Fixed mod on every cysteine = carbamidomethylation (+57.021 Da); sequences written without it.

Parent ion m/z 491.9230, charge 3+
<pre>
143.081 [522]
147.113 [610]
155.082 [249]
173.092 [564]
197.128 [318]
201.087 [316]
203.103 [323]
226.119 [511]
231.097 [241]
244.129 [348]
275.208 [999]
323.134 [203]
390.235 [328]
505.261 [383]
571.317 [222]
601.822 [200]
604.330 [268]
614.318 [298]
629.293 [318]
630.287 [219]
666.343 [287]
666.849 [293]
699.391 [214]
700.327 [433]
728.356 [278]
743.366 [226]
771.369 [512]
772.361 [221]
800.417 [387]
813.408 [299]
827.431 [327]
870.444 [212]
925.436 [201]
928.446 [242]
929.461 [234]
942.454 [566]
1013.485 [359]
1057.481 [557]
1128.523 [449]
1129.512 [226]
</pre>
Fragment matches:
147.11: y1
275.21: y2
390.24: y3
505.26: y4
604.33: y5
601.82: y10++
666.34: y11++
143.08: b2
771.37: b7
244.13: a3
743.37: a7
666.85: y11++ iso1
Top hit: AAEDRVEVVDDKK (0.99)
PTMs: none | Formula: C61H104N18O24 | Monoisotopic mass: 1472.7471 Da | Explained intensity: 36% | Species: Madurella mycetomatis | Residues whose order the peaks leave open: D4-E7

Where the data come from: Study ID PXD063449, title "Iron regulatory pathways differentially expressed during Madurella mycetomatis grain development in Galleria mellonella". In terms of species, the sample is from Madurella mycetomatis. The proteins underwent trypsin digestion. MS2 spectra: HCD, acquired on Q Exactive.